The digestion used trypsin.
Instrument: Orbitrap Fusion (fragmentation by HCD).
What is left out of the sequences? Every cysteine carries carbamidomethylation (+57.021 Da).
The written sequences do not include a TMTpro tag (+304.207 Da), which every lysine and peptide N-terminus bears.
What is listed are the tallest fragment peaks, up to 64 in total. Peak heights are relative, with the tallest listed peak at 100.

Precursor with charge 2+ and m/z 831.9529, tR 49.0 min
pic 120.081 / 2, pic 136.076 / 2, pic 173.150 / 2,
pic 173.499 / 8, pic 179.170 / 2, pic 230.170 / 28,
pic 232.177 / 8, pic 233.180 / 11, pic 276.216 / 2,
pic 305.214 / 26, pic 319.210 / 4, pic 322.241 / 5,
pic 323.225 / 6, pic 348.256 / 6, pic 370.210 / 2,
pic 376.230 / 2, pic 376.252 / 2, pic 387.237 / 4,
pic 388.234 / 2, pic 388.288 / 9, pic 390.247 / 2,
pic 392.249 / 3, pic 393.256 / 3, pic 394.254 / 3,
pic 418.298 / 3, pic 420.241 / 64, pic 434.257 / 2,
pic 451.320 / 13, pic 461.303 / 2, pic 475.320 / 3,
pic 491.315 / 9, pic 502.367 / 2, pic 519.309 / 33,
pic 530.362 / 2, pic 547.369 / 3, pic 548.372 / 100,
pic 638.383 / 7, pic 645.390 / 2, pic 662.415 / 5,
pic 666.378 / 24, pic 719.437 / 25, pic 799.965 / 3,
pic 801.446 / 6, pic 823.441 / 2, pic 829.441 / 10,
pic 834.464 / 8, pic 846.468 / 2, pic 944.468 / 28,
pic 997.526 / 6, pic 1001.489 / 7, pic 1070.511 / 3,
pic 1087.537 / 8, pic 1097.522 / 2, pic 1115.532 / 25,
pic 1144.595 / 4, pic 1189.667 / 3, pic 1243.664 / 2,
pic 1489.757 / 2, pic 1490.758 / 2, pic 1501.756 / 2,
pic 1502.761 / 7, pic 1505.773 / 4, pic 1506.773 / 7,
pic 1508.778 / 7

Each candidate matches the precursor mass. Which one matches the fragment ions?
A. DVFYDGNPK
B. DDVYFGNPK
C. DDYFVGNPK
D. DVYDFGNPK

A, peptide DVFYDGNPK. Per candidate, the matched b and y ions number 15 for A, 9 for B, 9 for C and 11 for D.

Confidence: 0.99
Ion assignments: 120.081 imm(F); 136.076 imm(Y); 305.214 intact tag; 392.249 a(1); 420.241 b(1); 451.320 y(1); 491.315 a(2); 519.309 b(2); 530.362 y(2)-18; 548.372 y(2); 638.383 a(3); 645.390 y(3)-17; 662.415 y(3); 666.378 b(3); 719.437 y(4); 801.446 a(4); 823.441 prec-17^2+; 829.441 b(4); 834.464 y(5); 944.468 b(5); 997.526 y(6); 1001.489 b(6); 1087.537 a(7); 1097.522 b(7)-18; 1115.532 b(7); 1144.595 y(7); 1243.664 y(8)